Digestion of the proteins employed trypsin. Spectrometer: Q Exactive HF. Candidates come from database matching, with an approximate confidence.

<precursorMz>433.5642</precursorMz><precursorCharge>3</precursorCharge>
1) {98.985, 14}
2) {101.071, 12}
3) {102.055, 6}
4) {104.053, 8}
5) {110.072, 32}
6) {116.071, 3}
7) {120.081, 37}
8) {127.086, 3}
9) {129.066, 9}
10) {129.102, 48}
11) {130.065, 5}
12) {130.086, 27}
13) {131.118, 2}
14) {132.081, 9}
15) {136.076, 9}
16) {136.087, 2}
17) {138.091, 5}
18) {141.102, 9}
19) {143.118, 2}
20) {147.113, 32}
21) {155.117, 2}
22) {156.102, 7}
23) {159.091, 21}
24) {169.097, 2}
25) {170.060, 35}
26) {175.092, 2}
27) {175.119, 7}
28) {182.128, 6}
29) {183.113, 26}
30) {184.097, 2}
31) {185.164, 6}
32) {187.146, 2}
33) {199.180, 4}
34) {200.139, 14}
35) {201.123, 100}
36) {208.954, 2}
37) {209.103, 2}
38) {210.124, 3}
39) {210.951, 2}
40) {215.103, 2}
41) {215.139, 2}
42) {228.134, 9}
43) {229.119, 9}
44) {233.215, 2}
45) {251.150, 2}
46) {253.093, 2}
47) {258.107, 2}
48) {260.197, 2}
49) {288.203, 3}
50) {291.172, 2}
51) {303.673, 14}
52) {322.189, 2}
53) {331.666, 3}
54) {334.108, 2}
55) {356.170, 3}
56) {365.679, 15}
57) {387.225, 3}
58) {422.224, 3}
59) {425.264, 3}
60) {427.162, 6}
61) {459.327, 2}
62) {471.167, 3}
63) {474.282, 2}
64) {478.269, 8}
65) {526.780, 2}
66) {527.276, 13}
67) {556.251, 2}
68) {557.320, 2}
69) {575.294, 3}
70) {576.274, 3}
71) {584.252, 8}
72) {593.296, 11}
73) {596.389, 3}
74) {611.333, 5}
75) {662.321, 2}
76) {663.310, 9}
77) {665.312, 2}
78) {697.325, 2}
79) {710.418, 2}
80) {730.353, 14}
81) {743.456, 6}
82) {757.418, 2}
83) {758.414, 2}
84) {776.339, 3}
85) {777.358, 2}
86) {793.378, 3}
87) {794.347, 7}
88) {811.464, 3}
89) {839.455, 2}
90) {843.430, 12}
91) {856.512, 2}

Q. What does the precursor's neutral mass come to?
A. 1297.671 Da, where the mass equals 3 times (m/z − 1.00728).

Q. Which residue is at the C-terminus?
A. It is lysine (K).

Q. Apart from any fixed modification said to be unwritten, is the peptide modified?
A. The answer is no.

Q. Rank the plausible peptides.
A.
* DLQVLHDSMIK [confident]

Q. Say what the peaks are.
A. [(101.071, "immonium Q"), (104.053, "immonium M"), (110.072, "immonium H"), (129.102, "y_1-H2O"), (130.086, "y_1-NH3"), (147.113, "y_1"), (201.123, "a_2"), (229.119, "b_2"), (260.197, "y_2"), (334.108, "internal DSM"), (365.679, "y_6^2"), (422.224, "y_7^2"), (471.167, "internal HDSM"), (478.269, "y_4"), (526.780, "y_9-H2O^2"), (527.276, "y_9-NH3^2"), (575.294, "y_5-H2O"), (576.274, "y_5-NH3"), (593.296, "y_5"), (730.353, "y_6"), (843.430, "y_7")]

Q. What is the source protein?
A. Glycosyltransferase family 2 protein (IGS65_003995, A0AAX1K577), residues 129 to 139 (other genes whose proteins hold it: 2).

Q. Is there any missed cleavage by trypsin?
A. No site was missed.

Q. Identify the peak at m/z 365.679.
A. The peak at m/z 365.679 is assigned to y_6^2, which represents the last 6 residues (HDSMIK), charge 2+.